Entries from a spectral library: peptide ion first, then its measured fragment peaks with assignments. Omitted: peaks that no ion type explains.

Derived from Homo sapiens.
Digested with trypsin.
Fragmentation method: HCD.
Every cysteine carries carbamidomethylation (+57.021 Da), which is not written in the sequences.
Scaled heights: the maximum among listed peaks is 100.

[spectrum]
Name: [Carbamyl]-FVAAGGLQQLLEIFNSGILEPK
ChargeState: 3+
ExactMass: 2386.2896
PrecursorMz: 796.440
        mz  rel. int.      label
================================
   191.082         85         b1
   244.165         72         y2
   290.150        100         b2
   355.197         23      y3-18
   361.188         88         b3
   373.207         18         y3
   432.224         35         b4
   486.294         16         y4
   489.248         15         b5
   546.267         15         b6
   857.471         30         y8
  1004.538         50         y9
  1117.628         36        y10
  1246.672         47        y11
  1359.756         27        y12
Reliability: secure, 99%